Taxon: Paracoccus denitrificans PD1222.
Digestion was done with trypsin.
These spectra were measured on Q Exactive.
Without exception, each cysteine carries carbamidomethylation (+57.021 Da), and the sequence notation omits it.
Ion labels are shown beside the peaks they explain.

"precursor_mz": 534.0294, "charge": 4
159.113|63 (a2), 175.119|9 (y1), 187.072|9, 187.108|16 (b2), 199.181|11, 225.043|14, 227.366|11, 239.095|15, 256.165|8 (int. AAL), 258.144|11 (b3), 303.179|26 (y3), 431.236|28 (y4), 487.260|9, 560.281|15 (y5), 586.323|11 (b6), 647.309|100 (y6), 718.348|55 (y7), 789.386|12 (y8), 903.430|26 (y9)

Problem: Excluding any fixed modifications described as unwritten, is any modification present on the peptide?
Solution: Negative.

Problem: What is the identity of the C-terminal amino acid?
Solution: Arginine, symbol R.

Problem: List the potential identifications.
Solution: SVATQVFAALLENAASEQGAR
ID confidence: very strong
Could also be: none

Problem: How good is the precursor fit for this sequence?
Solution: A theoretical m/z of 534.0288 puts the error at +1.1 ppm.

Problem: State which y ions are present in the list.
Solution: y1, y3, y4, y5, y6, y7, y8 and y9.

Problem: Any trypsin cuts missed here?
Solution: There are none.

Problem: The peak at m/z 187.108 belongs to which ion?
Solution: m/z 187.108 is assigned as b2, that is, the first 2 residues (SV), charge 1+.